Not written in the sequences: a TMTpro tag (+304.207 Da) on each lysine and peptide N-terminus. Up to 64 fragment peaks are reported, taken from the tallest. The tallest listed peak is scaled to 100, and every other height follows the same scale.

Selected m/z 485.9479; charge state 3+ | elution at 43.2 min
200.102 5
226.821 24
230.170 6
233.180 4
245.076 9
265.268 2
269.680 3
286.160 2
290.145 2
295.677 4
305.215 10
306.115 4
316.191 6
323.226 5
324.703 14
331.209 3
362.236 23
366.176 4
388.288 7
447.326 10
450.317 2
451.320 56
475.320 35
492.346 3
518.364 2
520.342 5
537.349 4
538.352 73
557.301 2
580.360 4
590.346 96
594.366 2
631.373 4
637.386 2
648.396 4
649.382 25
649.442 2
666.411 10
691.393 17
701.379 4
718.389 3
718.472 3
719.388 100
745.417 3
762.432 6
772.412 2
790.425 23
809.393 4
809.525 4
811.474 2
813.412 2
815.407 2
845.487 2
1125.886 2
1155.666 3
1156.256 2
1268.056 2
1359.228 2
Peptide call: GLDEAQSK
Est. probability: 0.99
Also possible: none found
Molecular formula: C50[13C]14H108N12[15N]4O21
Calculated mass: 1454.8226 Da
Mass error: -0.5 ppm
Matched intensity: 80%
Order taken from the database: none
Interpreted peaks:
m/z 200.10: internal-AQ
m/z 245.08: internal-DE
m/z 269.68: y2 2+
m/z 305.22: cleaved tag
m/z 324.70: y3-H2O 2+
m/z 362.24: b1
m/z 447.33: a2
m/z 451.32: y1
m/z 475.32: b2
m/z 520.34: y2-H2O
m/z 538.35: y2
m/z 590.35: b3
m/z 648.40: y3-H2O
m/z 649.38: y3-NH3
m/z 666.41: y3
m/z 691.39: a4
m/z 701.38: b4-H2O
m/z 719.39: b4
m/z 762.43: a5
m/z 772.41: b5-H2O
m/z 790.43: b5

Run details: Protein cleavage by trypsin. MS instrument: Orbitrap Fusion Lumos.